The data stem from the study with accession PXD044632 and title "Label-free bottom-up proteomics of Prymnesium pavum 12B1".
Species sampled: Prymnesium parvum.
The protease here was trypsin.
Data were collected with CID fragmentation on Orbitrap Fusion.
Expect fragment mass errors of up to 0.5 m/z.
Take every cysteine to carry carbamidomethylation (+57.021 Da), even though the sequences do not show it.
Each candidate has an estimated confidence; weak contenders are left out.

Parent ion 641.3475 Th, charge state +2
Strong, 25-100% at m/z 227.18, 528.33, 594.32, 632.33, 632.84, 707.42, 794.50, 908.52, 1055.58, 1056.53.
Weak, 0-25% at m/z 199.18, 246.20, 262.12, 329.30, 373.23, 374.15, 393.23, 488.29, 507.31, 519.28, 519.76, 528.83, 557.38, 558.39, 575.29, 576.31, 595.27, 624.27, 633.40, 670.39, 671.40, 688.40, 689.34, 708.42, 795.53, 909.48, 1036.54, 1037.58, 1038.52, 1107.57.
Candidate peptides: {"ILFNSISNFAR": 0.99}
PTMs: none | Theoretical neutral mass: 1280.6877 Da | Explained intensity: 84% | Bonds covered: 9 of 10 | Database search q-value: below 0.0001 | From protein: Clathrin heavy chain (AB1Y20_005212, A0AB34J4Q6) | Protein positions: 617-627 | Protein's organism: Prymnesium parvum
Identified fragments:
199.18,a2
227.18,b2
246.20,y2
374.15,b3
393.23,y3
488.29,b4
507.31,y4
519.28,y9-H2O(2+)
528.33,y9(2+)
557.38,b5-H2O
575.29,b5
594.32,y5
595.27,y5 isotope
632.84,prec-H2O(2+)
670.39,b6-H2O
688.40,b6
707.42,y6
708.42,y6 isotope
794.50,y7
795.53,y7 isotope
908.52,y8
909.48,y8 isotope
1036.54,b9
1037.58,y9-H2O
1038.52,y9-NH3
1055.58,y9
1056.53,y9 isotope
1107.57,b10